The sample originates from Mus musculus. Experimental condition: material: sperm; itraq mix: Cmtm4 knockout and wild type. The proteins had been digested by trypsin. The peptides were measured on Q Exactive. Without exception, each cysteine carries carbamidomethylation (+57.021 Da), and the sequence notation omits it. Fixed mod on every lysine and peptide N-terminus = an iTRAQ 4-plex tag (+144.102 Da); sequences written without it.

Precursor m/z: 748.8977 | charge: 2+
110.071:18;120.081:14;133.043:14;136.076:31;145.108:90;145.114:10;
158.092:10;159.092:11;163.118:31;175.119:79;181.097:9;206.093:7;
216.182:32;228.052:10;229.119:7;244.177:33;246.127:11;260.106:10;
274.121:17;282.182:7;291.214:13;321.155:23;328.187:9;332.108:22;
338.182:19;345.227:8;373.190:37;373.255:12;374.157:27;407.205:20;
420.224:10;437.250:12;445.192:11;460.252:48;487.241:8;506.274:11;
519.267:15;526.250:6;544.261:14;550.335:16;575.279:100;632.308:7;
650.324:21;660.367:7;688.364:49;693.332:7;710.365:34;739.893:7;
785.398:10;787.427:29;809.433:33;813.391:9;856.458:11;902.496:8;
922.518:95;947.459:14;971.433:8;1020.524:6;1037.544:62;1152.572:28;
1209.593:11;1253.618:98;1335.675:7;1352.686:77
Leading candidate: VTDDLVCLVYR [99%]
Chemical formula: C63[13C]3H109N16[15N]O20S
Calculated monoisotopic mass: 1495.7827 Da
Mass error: -1.2 ppm
Matched intensity: 73%
Bonds covered: 10 of 10
Observed mass: 1495.781 Da
Residues whose order the peaks leave open: none
Ion assignments: b4 = 575.279 | y10 = 1253.618 | y7 = 922.518 | whole tag = 145.108 | y1 = 175.119 | y8 = 1037.544 | b5 = 688.364 | b3 = 460.252 | int. LVC = 373.190 | y5 = 710.365 | b1 = 244.177 | y6 = 809.433 | a1 = 216.182 | immonium Y = 136.076 | b6 = 787.427 | y9 = 1152.572 | y2-NH3 = 321.155 | int. TDD = 332.108 | y2 = 338.182 | int. CL = 274.121 | y4 = 550.335 | immonium C(cam) = 133.043 | b7 = 947.459 | y3 = 437.250 | int. TDDL = 445.192 | int. CL-CO = 246.127 | y1-NH3 = 158.092 | y3-NH3 = 420.224 | int. VC = 260.106 | int. DLV = 328.187 | b2 = 345.227 | int. DL = 229.119 | y5-NH3 = 693.332 | precursor-H2O++ = 739.893 | a5 = 660.367 | y8-NH3 = 1020.524